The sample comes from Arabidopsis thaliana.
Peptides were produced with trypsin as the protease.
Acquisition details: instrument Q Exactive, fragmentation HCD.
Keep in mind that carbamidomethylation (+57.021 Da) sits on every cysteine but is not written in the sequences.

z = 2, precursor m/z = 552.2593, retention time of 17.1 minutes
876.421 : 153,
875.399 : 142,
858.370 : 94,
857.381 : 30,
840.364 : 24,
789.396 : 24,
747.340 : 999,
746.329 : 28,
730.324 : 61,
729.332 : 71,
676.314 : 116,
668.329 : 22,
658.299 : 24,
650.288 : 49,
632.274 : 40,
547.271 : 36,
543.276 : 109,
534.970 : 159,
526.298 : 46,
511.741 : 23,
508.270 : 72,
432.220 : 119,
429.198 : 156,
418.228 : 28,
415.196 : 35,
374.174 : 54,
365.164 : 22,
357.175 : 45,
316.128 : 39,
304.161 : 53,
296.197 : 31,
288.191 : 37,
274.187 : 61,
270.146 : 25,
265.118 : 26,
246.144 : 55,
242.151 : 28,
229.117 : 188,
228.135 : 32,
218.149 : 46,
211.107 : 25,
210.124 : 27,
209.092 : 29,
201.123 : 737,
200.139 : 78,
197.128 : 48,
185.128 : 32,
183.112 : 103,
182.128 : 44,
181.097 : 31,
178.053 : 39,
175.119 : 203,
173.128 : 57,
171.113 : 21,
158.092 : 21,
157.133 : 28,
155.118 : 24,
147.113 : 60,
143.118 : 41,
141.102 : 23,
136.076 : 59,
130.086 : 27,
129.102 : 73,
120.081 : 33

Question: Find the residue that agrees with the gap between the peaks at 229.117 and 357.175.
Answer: Gap: 128.058 | Match: glutamine (Q) | Residue mass: 128.059

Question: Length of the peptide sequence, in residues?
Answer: It has 8 residues.

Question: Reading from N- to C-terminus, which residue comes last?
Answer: R, that is, arginine.

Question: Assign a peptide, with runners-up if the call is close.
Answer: DIQPW[Dioxidation]QER
Estimated confidence: 90%

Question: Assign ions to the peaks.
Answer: 158.092 = y1-NH3; 175.119 = y1; 201.123 = a2; 211.107 = b2-H2O; 229.117 = b2; 242.151 = IQ internal; 304.161 = y2; 316.128 = PW[Dioxidation] internal; 357.175 = b3; 374.174 = y5^2; 415.196 = y3-NH3; 429.198 = y6-H2O^2; 432.220 = y3; 632.274 = y4-H2O; 650.288 = y4; 729.332 = y5-H2O; 747.340 = y5; 857.381 = y6-H2O; 858.370 = y6-NH3; 875.399 = y6